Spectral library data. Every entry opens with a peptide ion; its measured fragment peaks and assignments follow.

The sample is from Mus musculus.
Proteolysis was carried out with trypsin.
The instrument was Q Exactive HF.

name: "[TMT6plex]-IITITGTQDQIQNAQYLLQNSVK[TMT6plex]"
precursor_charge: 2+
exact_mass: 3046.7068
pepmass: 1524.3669
mz_values: [120.081, 138.055, 145.050, 168.066, 175.157, 176.160, 186.077, 186.153, 188.160, 198.088, 204.087, 215.140, 227.067, 229.167, 230.171, 242.150, 243.109, 244.093, 248.181, 290.087, 314.146, 315.260, 325.113, 342.271, 343.255, 355.126, 357.177, 376.276, 402.163, 428.344, 456.339, 475.346, 513.360, 529.391, 539.377, 557.387, 562.378, 642.477, 652.461, 659.394, 670.471, 676.421, 711.655, 711.690, 727.492, 771.519, 787.452, 804.479, 810.530, 828.540, 855.466, 917.563, 929.589, 1030.647, 1057.646, 1172.674, 1193.712, 1300.728, 2847.780]
intensity_values: [2, 31, 2, 9, 2, 3, 2, 2, 9, 2, 10, 2, 2, 3, 100, 2, 2, 7, 2, 2, 6, 32, 2, 5, 65, 2, 2, 41, 2, 5, 39, 11, 7, 3, 13, 56, 14, 4, 10, 2, 16, 12, 3, 4, 2, 11, 3, 7, 2, 6, 2, 7, 3, 3, 2, 13, 2, 7, 2]
ion: [null, null, null, null, null, null, null, null, null, null, null, "int(IT)", null, null, "whole tag", "int(QI)", "int(QN)", "int(QD)", null, null, "int(QNA)", "a1", null, null, "b1", null, "int(DQI)", "y1", "int(GTQD)", "a2", "b2", "y2", null, "a3", "b3-H2O", "b3", "y3", "a4", "b4-H2O", "y4-NH3", "b4", "y4", null, null, null, "b5", "y5-NH3", "y5", "b6-H2O", "b6", null, "y6", "b7", "y7", "b8", "b9", "y8", "b10", null]
ID confidence: confident, 99%

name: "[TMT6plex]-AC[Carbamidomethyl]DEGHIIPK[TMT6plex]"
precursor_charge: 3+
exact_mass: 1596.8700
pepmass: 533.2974
mz_values: [136.076, 167.093, 173.150, 175.119, 175.156, 176.160, 186.153, 188.160, 195.088, 211.701, 223.155, 229.167, 230.170, 237.168, 248.181, 251.150, 273.212, 278.125, 301.207, 303.223, 308.172, 315.203, 315.260, 316.198, 318.213, 324.130, 330.270, 331.218, 343.254, 358.229, 359.213, 375.272, 376.276, 386.260, 427.195, 436.200, 445.260, 450.198, 461.238, 472.326, 473.293, 473.328, 474.240, 478.265, 487.289, 489.360, 504.281, 564.335, 576.265, 586.413, 592.329, 602.335, 620.396, 677.313, 705.307, 734.334, 734.440, 744.320, 761.326, 762.329, 871.393, 899.389, 907.529, 908.530]
intensity_values: [2, 11, 3, 2, 4, 4, 2, 6, 4, 6, 3, 4, 63, 3, 4, 2, 4, 3, 6, 3, 2, 3, 2, 2, 2, 4, 2, 5, 3, 2, 3, 2, 42, 3, 4, 38, 6, 12, 5, 3, 2, 100, 6, 2, 3, 2, 3, 8, 46, 8, 5, 3, 3, 7, 27, 6, 2, 2, 2, 78, 7, 5, 5, 6]
ion: [null, "int(GH-CO)", null, null, null, null, null, null, "int(GH)", null, "int(HI-CO)", null, "whole tag", "y2²⁺", null, "int(HI)", "a1", null, "b1", null, "int(GHI)", null, null, null, null, "int(EGH)", null, null, null, null, null, null, "y1", null, null, null, null, "b6²⁺", "b2", null, null, "y2", null, null, null, null, null, null, "b3", "y3", null, null, null, "a4", "b4", "a5", null, "b5-H2O", null, "b5", "a6", "b6", null, null]
ID confidence: confident, 99%

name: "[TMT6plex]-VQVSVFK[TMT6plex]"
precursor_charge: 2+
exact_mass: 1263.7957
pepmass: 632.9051
mz_values: [120.081, 136.076, 158.093, 169.134, 173.150, 175.119, 175.157, 176.160, 186.153, 188.160, 199.181, 200.139, 212.067, 227.176, 228.134, 229.167, 230.170, 247.108, 248.181, 273.119, 273.213, 301.244, 329.239, 345.197, 346.265, 366.216, 376.276, 388.255, 396.225, 416.250, 429.302, 430.286, 436.183, 457.297, 458.281, 477.324, 523.345, 528.371, 556.366, 563.318, 566.832, 571.366, 575.372, 622.413, 625.388, 643.398, 684.450, 709.445, 714.472, 724.456, 742.467, 808.513, 812.509, 870.562, 889.536, 919.545, 920.519, 936.572, 1035.640, 1106.676, 1107.590, 1107.674, 1109.594, 1109.688]
intensity_values: [7, 6, 4, 2, 3, 25, 3, 8, 3, 12, 2, 3, 3, 2, 3, 3, 100, 2, 3, 3, 4, 17, 24, 15, 2, 2, 21, 2, 2, 6, 4, 7, 3, 34, 15, 3, 19, 7, 10, 2, 2, 22, 3, 5, 4, 15, 8, 13, 3, 4, 5, 7, 2, 2, 3, 2, 7, 5, 2, 3, 4, 11, 3, 3]
ion: ["immonium F", null, null, null, null, null, null, null, null, null, null, null, null, null, null, null, "whole tag", null, null, null, null, "a1", "b1", null, null, null, "y1", null, null, null, "a2", null, null, "b2", null, null, "y2", "a3", "b3", null, null, null, null, "y3", "b4-H2O", "b4", null, "y4", "a5", "b5-H2O", "b5", "y5", null, null, "b6", "y6-NH3", null, "y6", null, null, null, null, null, null]
ID confidence: confident, 99%

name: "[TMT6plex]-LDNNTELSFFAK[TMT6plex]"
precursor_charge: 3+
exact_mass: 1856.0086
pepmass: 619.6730
mz_values: [120.081, 136.076, 169.134, 175.119, 175.156, 186.153, 191.118, 197.129, 207.113, 213.087, 225.124, 230.170, 235.108, 248.181, 267.149, 315.259, 343.254, 345.176, 354.182, 359.174, 365.109, 376.276, 376.693, 385.205, 447.313, 449.727, 450.219, 458.281, 544.329, 571.340, 572.324, 573.365, 594.381, 603.337, 655.328, 658.373, 686.367, 710.557, 741.451, 743.389, 759.420, 769.404, 774.418, 786.456, 787.414, 787.456, 788.462, 803.383, 828.482, 888.462, 898.445, 916.456, 1098.563, 1248.575]
intensity_values: [100, 3, 9, 3, 3, 3, 3, 3, 12, 3, 8, 77, 4, 15, 5, 10, 24, 5, 3, 8, 3, 64, 11, 5, 60, 3, 3, 26, 3, 3, 24, 8, 47, 3, 4, 10, 29, 9, 16, 13, 3, 15, 3, 4, 16, 5, 5, 3, 12, 12, 4, 23, 15, 3]
ion: ["immonium F", null, null, null, null, null, null, null, "int(SF-CO)", null, null, "whole tag", "int(SF)", null, null, "a1", "b1", null, null, null, null, "y1", null, null, "y2", null, null, "b2", "a3", null, "b3", null, "y3", null, null, "a4", "b4", null, "y4", null, "a5", "b5-H2O", null, null, "b5", null, null, null, "y5", "a6", "b6-H2O", "b6", "b8-H2O", null]
ID confidence: probable, 90%

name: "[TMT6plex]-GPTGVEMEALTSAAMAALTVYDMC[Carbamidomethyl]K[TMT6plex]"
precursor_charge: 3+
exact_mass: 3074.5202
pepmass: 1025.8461
mz_values: [120.081, 136.076, 138.055, 141.055, 155.070, 155.082, 157.133, 171.076, 173.081, 173.129, 176.160, 188.160, 197.128, 201.087, 201.123, 215.139, 230.113, 230.170, 233.128, 242.114, 248.181, 261.090, 268.166, 274.122, 321.194, 332.127, 376.276, 385.716, 389.180, 390.133, 412.321, 451.236, 485.291, 506.753, 515.381, 515.758, 536.306, 542.313, 551.276, 607.817, 613.387, 637.386, 641.382, 649.336, 658.342, 667.347, 683.846, 692.852, 710.390, 710.419, 728.370, 770.425, 782.374, 901.466, 945.436, 1030.509, 1044.506, 1101.546, 1145.552, 1214.630, 1258.635, 1315.679, 1361.023, 2338.952]
intensity_values: [20, 16, 6, 13, 39, 5, 4, 13, 6, 5, 5, 4, 6, 4, 4, 11, 4, 89, 6, 14, 7, 23, 6, 13, 7, 5, 48, 23, 10, 5, 4, 43, 6, 6, 5, 92, 34, 18, 92, 43, 7, 15, 46, 13, 53, 50, 31, 16, 5, 5, 20, 100, 22, 35, 40, 36, 17, 88, 19, 29, 13, 6, 5, 5]
ion: [null, "immonium Y", null, null, null, null, null, null, null, "int(TV-CO)", null, null, "int(LT-H2O)", "int(EA)", "int(TV)", "int(LT)", "int(SAA)", "whole tag", null, null, null, "int(EM)", null, "int(AAM)", null, "int(MEA)", "y1", null, null, "int(EME)", null, null, "b3", null, null, null, "y2", "b4", null, null, "a5", null, "b5", "y3-H2O", null, "y3", null, null, null, null, null, "b6", "y4", "b7", "y5", "b8", "y6", "b9", "y7", "b10", "y8", "b11", null, null]
ID confidence: confident, 99%